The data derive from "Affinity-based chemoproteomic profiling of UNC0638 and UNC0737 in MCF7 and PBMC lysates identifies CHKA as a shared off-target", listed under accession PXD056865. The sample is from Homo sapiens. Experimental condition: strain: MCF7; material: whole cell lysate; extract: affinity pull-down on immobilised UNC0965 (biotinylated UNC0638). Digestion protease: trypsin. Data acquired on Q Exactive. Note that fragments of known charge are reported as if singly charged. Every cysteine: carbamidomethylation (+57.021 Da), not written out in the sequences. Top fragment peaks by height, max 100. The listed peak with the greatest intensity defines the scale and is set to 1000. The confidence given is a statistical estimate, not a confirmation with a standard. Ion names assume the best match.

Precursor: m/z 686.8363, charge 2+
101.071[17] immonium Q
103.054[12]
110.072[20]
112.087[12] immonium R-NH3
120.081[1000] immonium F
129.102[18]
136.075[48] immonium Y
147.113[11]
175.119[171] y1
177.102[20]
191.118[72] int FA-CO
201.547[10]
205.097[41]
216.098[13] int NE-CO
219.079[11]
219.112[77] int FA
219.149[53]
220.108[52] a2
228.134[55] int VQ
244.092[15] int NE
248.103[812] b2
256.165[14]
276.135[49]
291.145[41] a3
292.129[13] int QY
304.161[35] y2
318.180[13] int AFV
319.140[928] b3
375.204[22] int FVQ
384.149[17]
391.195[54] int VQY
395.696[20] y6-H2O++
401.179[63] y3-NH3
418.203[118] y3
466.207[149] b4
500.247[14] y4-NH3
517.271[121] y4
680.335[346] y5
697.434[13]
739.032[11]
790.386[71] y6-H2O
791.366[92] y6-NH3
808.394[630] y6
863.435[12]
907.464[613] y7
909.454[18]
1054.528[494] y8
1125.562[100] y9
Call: [+43.0058]-GFAFVQYVNER
Est. probability: 90%
Bond coverage: 9 of 10
Organism: Homo sapiens
Neutral mass: 1371.658 Da